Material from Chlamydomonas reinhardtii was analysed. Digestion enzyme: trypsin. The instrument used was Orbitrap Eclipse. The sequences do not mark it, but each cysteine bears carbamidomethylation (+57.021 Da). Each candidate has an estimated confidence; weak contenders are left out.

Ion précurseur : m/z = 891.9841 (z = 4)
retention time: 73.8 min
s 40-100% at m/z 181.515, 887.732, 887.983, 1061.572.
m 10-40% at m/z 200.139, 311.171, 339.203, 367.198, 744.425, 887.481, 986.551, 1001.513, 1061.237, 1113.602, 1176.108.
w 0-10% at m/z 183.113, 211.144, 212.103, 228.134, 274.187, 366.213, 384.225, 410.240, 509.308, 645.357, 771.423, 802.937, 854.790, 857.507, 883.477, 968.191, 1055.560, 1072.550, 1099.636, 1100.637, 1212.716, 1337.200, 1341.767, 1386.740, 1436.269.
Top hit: QVGVPNVVVFLNKEDQVDDKELLELVELEVR
Assignment confidence: 0.90
Mods: none
Formula: C159H262N40O52
Calculated monoisotopic mass: 3563.9087 Da
Precursor error: -0.4 ppm
Explained intensity: 71%
Backbone bonds with an ion: 13 of 30
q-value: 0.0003
Species: Chlamydomonas reinhardtii
Observed mass: 3563.907 Da
Residues whose order the peaks leave open: Q1-V2, G3-V4, P5-V7, F10-K20, E27-E29, V30-R31
Annotated peaks:
  200.139 a2
  228.134 b2
  274.187 y2
  311.171 internal VPN
  366.213 b4-H2O
  367.198 b4-NH3
  384.225 b4
  410.240 internal VPNV
  509.308 internal PNVVV
  645.357 y5
  744.425 y6
  857.507 y7
  887.481 p-H2O++++
  887.732 p-NH3++++
  887.983 p-NH3++++ isotope
  986.551 y8
  1061.237 y27+++
  1061.572 y27+++ isotope
  1099.636 y9
  1100.637 y9 isotope
  1212.716 y10
  1337.200 y22++
  1341.767 y11
  1386.740 y23++
  1436.269 y24++